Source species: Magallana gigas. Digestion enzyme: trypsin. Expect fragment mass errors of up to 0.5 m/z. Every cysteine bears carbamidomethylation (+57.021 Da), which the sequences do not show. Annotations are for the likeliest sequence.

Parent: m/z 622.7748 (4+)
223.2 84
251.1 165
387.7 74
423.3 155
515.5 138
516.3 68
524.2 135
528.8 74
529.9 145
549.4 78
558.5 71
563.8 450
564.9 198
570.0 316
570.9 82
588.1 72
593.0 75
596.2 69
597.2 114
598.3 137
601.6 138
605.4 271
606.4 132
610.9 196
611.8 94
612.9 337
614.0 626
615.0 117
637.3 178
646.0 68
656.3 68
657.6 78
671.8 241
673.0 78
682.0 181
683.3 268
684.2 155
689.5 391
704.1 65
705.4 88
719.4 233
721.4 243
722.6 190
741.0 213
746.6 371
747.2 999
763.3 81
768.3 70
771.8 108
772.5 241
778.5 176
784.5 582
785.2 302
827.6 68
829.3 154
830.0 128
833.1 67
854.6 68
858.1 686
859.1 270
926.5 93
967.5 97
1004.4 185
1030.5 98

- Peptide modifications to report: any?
  The answer is no.

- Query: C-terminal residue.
  Arginine, symbol R.

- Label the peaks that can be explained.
  223.2	a(2) or y(3)^2
251.1	b(2)
387.7	b(7)^2
423.3	b(4)
524.2	b(10)^2
563.8	y(8)^2
637.3	b(6)
656.3	y(16)^3
671.8	y(10)^2
682.0	b(13)^2
689.5	y(17)^3
721.4	y(11)^2
771.8	y(12)^2
784.5	y(20)^3
829.3	y(13)^2 or b(15)^2
858.1	y(14)^2
926.5	y(15)^2

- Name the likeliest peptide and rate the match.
  HLGDVDHGDTVTDYMEEERNR, secure, 99%

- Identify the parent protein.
  Tr-type G domain-containing protein (A0A8W8HV10), residues 70 to 90; number of other genes with the same peptide: 2.

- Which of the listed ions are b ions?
  b2, b4, b6, b7, b10 and b13.

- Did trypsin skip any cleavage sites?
  1 found, after R19.

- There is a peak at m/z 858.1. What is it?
  The ion y(14)^2 accounts for m/z 858.1: the last 14 residues (GDTVTDYMEEERNR), charge 2+.